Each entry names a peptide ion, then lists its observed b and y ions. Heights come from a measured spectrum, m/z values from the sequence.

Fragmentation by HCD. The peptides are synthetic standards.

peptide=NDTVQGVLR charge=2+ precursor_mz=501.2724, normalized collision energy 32
-----
175.12,13.0 y1
230.08,33.0 b2
286.68,2.0 y5^2+
288.20,11.0 y2
331.12,13.0 b3
336.21,2.0 y6^2+
387.27,3.0 y3
444.29,57.0 y4
572.35,100.0 y5
671.42,55.0 y6
772.47,64.0 y7
887.49,10.0 y8
-----

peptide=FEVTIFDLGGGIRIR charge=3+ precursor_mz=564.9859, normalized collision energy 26
-----
175.12,1.0 y1
277.12,44.0 b2
376.19,7.0 b3
421.27,11.0 y8^2+
477.23,3.0 b4
478.79,5.0 y9^2+
552.32,34.0 y10^2+
608.86,24.0 y11^2+
659.39,74.0 y12^2+
708.92,100.0 y13^2+
773.44,15.0 y14^2+
-----

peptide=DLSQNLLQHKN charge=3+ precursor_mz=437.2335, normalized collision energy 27
-----
133.06,5.0 y1
229.12,14.0 b2
261.16,7.0 y2
316.15,1.0 b3
320.18,2.0 y5^2+
398.21,10.0 y3
433.75,8.0 y7^2+
497.78,6.0 y8^2+
526.27,7.0 y4
541.29,100.0 y9^2+
597.83,2.0 y10^2+
639.36,9.0 y5
752.44,4.0 y6
866.48,10.0 y7
-----

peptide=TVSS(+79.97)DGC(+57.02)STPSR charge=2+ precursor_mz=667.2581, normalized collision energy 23
-----
175.12,6.0 y1
201.12,59.0 b2
288.16,14.0 b3
359.20,80.0 y3
460.25,18.0 y4
547.28,21.0 y5
567.20,89.0 y10^2+
570.18,10.0 b5
707.31,8.0 y6
764.34,23.0 y7
879.36,10.0 y8
975.31,12.0 b9
1046.36,21.0 y9
1133.39,100.0 y10
-----

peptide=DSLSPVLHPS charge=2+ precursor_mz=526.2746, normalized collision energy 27
-----
106.05,2.0 y1
203.07,16.0 b2
203.10,8.0 y2
316.15,18.0 b3
325.19,31.0 y6^2+
340.16,10.0 y3
368.70,10.0 y7^2+
403.18,31.0 b4
425.25,2.0 y8^2+
453.25,5.0 y4
552.31,4.0 y5
649.37,100.0 y6
736.40,61.0 y7
849.48,11.0 y8
-----

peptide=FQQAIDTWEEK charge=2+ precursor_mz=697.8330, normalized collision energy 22
-----
147.11,5.0 y1
276.13,100.0 b2
404.19,32.0 b3
405.20,10.0 y3
475.23,25.0 b4
560.27,12.0 y9^2+
588.31,16.0 b5
591.28,7.0 y4
624.30,10.0 y10^2+
692.33,15.0 y5
703.34,4.0 b6
804.39,2.0 b7
807.35,46.0 y6
920.44,37.0 y7
990.47,2.0 b8
991.47,55.0 y8
1119.53,99.0 y9
1248.55,2.0 b10
-----

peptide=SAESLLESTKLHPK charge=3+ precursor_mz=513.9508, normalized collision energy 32
-----
147.11,7.0 y1
159.08,86.0 b2
244.17,97.0 y2
288.12,14.0 b3
375.15,4.0 b4
381.22,16.0 y3
405.75,12.0 y7^2+
470.27,21.0 y8^2+
494.31,10.0 y4
526.81,54.0 y9^2+
583.35,33.0 y10^2+
622.40,9.0 y5
626.87,77.0 y11^2+
691.39,100.0 y12^2+
697.37,4.0 b13^2+
723.45,13.0 y6
726.91,15.0 y13^2+
810.48,52.0 y7
939.53,55.0 y8
1052.61,26.0 y9
1165.69,2.0 y10
-----

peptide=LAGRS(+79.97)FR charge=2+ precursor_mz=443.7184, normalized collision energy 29
-----
175.12,47.0 y1
185.13,34.0 b2
322.19,100.0 y2
323.15,4.0 y4^2+
351.66,28.0 y5^2+
387.18,59.0 y6^2+
398.25,11.0 b4
565.25,15.0 b5
645.29,5.0 y4
702.31,21.0 y5
773.35,21.0 y6
-----

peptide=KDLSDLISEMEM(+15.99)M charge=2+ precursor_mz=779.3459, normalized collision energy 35
-----
150.06,17.0 y1
244.13,14.0 b2
297.09,100.0 y2
357.21,19.0 b3
393.22,3.0 b7^2+
426.14,16.0 y3
436.74,1.0 b8^2+
444.25,6.0 b4
501.26,2.0 b9^2+
557.18,13.0 y4
559.27,21.0 b5
631.30,1.0 b11^2+
672.36,32.0 b6
773.25,5.0 y6
785.44,42.0 b7
872.47,8.0 b8
886.34,1.0 y7
1001.51,20.0 b9
1132.56,11.0 b10
1261.60,10.0 b11
-----

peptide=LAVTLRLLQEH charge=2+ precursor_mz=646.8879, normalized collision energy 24
-----
156.08,100.0 y1
185.13,22.0 b2
284.20,7.0 b3
285.12,37.0 y2
385.24,5.0 b4
413.18,23.0 y3
498.33,1.0 b5
504.83,4.0 b9^2+
505.29,12.0 y8^2+
526.26,8.0 y4
554.83,39.0 y9^2+
569.35,4.0 b10^2+
590.35,22.0 y10^2+
639.35,9.0 y5
654.43,9.0 b6
767.51,7.0 b7
795.45,7.0 y6
880.60,23.0 b8
908.53,6.0 y7
1008.66,26.0 b9
1009.58,16.0 y8
1108.65,7.0 y9
1137.70,55.0 b10
1179.68,2.0 y10
-----